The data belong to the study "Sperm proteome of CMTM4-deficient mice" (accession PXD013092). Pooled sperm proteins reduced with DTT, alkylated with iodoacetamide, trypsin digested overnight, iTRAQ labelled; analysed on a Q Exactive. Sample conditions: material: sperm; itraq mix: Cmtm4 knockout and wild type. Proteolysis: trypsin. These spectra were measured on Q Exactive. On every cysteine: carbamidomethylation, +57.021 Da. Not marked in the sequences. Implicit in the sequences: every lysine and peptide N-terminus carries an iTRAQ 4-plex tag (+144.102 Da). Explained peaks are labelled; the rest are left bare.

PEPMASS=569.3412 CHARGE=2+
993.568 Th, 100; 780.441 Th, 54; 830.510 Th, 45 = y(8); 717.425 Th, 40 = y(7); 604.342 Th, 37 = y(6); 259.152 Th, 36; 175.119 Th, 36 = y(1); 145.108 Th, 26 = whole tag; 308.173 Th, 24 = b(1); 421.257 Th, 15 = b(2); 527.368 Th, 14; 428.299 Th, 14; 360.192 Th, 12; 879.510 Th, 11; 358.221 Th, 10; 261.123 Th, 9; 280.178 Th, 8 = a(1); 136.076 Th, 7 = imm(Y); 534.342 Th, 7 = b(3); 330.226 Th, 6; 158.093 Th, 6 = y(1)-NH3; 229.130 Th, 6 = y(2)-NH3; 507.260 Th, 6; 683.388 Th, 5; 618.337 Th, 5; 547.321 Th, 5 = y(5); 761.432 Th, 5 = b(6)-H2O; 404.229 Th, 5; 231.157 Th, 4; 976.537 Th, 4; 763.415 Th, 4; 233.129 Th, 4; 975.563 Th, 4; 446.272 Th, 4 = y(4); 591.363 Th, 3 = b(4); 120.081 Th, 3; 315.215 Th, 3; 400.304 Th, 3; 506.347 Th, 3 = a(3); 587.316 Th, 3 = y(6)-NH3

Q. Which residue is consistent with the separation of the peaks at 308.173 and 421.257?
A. With a residue mass of 113.084, leucine or isoleucine (L/I) matches the gap of 113.084.

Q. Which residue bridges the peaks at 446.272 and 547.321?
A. The gap comes to 101.049. The residue that fits is threonine (T), residue mass 101.048.

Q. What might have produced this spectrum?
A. YLLGTSLAR [99%]